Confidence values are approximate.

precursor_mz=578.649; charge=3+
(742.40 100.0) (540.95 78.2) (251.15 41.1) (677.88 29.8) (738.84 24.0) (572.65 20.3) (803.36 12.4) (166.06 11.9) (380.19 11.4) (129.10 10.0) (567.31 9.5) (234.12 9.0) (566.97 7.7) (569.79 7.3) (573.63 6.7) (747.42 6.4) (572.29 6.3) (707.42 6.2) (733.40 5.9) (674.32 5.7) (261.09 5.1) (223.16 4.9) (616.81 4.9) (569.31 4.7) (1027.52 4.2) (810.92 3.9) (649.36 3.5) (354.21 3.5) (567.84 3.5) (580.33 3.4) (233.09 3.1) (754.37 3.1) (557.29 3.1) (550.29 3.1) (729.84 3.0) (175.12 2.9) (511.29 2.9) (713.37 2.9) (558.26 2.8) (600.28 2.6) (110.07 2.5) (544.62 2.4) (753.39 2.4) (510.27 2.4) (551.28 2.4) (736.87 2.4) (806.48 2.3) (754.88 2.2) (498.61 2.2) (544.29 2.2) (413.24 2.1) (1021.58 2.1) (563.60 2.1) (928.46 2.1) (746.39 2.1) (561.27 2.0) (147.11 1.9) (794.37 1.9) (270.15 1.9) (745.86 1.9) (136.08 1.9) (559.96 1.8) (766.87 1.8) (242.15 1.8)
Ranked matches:
* IHEGYISQVKGAYLR	very strong, 99%
Modified residues: none | Monoisotopic mass: 1732.9261 Da | Precursor neutral mass: 1732.925 Da | Stretches of unproven order: S7-Q8, K10-L14
Peak identities: 175.12 -> y1 +R | 707.42 -> y6 | 354.21 -> y6++ | 806.48 -> y7 +V | 1021.58 -> y9 +SQ | 511.29 -> y9++ | 567.84 -> y10++ +I | 649.36 -> y11++ +Y | 677.88 -> y12++ +G | 742.40 -> y13++ +E | 810.92 -> y14++ +H | 540.95 -> y14+++ | 251.15 -> b2 +IH | 380.19 -> b3 +E | 600.28 -> b5 +GY | 713.37 -> b6 +I | 928.46 -> b8 +SQ | 1027.52 -> b9 +V | 733.40 -> y13-H2O++ | 569.31 -> b10-H2O++ | 569.79 -> b10-NH3++ | 223.16 -> a2 | 572.65 -> p-H2O+++ | 110.07 -> imm(H) | 136.08 -> imm(Y)

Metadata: Fragmentation was carried out by HCD. The sample consists of synthetic peptides.